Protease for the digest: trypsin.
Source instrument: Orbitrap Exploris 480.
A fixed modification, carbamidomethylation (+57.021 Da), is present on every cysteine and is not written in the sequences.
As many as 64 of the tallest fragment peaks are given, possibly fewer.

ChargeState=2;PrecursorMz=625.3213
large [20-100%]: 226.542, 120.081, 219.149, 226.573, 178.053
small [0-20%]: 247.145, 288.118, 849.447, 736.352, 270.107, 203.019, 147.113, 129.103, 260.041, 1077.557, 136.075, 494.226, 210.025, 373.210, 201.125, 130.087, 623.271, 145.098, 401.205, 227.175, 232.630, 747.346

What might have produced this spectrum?
ATDIILESMEK (99%)

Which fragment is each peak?
y1-H2O 129.103
y1-NH3 130.087
a2 145.098
y1 147.113
b3-H2O 270.107
b3 288.118
a4 373.210
b4 401.205
y4 494.226
y5 623.271
y6 736.352
y7 849.447
y9 1077.557

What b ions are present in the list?
b3 and b4.

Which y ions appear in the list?
y1, y4, y5, y6, y7 and y9.

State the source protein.
Adenylosuccinate lyase (ENT72_08310, A0A172T4J1, Fervidobacterium pennivorans), residues 109 to 119.

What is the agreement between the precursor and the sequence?
By calculation the m/z is 625.3209, which means an error of +0.7 ppm.